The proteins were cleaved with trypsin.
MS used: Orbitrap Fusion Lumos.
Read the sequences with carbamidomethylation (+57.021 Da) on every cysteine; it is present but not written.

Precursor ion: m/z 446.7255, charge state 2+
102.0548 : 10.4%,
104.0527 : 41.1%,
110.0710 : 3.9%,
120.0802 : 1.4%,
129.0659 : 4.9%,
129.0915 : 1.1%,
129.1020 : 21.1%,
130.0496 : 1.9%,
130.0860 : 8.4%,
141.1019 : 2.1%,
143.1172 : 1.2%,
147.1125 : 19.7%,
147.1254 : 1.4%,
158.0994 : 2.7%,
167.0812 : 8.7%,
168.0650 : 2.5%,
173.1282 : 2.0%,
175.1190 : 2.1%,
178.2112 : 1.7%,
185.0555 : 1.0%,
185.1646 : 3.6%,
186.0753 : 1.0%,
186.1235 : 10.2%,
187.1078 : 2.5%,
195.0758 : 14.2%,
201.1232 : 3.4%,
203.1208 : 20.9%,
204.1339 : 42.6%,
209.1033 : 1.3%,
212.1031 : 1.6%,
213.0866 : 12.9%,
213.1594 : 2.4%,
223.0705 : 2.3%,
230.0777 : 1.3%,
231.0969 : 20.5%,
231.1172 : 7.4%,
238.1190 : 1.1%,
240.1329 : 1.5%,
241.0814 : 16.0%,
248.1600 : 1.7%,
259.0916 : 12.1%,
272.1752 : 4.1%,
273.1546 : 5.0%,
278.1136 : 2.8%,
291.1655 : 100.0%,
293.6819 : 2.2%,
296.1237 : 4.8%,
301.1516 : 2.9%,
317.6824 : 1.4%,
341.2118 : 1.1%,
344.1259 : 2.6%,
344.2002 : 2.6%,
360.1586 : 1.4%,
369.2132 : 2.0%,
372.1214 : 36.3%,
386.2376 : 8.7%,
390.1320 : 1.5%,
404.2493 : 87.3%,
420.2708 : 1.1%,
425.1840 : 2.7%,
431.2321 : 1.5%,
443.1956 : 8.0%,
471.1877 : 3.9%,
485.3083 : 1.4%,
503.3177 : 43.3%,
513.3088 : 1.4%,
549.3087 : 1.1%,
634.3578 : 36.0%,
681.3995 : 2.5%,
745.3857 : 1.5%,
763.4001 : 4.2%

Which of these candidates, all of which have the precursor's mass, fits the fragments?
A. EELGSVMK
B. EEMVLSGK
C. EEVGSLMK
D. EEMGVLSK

Candidate B, EEMVLSGK. Matched b and y ions stand at 5 for A, 10 for B, 5 for C and 7 for D.

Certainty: 0.99
Identified fragments: 102.0548 -> a1, 104.0527 -> imm. M, 129.1020 -> y1-H2O, 130.0860 -> y1-NH3, 147.1125 -> y1, 173.1282 -> int LS-CO, 185.1646 -> int VL-CO, 186.1235 -> y2-H2O, 187.1078 -> y2-NH3, 201.1232 -> int LS, 203.1208 -> int MV-CO, 204.1339 -> y2, 213.1594 -> int VL, 231.0969 -> a2, 231.1172 -> int MV, 241.0814 -> b2-H2O, 259.0916 -> b2, 273.1546 -> y3-H2O, 291.1655 -> y3, 317.6824 -> y6^2, 344.2002 -> int MVL, 360.1586 -> int EMV, 372.1214 -> b3-H2O, 386.2376 -> y4-H2O, 390.1320 -> b3, 404.2493 -> y4, 431.2321 -> int MVLS, 471.1877 -> b4-H2O, 485.3083 -> y5-H2O, 503.3177 -> y5, 634.3578 -> y6, 745.3857 -> y7-H2O, 763.4001 -> y7